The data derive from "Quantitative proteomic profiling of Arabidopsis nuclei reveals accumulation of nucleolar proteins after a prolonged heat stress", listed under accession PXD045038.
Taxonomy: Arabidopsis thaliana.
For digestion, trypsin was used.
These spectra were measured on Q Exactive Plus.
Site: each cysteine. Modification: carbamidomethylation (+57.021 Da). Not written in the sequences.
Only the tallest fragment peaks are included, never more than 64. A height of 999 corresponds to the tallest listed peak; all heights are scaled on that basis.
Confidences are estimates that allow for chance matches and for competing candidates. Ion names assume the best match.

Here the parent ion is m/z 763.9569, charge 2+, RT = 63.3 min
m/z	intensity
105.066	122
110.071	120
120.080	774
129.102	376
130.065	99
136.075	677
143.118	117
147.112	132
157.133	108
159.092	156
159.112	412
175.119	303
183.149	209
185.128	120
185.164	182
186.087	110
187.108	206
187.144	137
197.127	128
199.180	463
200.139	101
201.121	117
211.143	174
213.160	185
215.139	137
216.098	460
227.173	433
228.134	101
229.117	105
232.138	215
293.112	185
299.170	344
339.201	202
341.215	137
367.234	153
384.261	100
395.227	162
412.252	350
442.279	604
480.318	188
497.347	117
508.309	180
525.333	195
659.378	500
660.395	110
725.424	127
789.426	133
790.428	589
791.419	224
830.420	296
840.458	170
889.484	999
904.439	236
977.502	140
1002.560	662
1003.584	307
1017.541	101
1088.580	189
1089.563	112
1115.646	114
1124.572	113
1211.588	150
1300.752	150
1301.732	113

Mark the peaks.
{"y1+ +R": 175.119, "y2+ +G": 232.138, "y7+": 659.378, "y9+ +VM": 889.484, "y10+ +I": 1002.560, "y11+ +L": 1115.646, "b2+ +LL": 227.173, "b4+ +AN": 412.252, "b5+ +L": 525.333, "b4-NH3+": 395.227, "b5-NH3+": 508.309, "a2+": 199.180, "int. LAN": 299.170, "int. NLI": 341.215}

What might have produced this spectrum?
LLANLIVMGSGIIGR - 0.99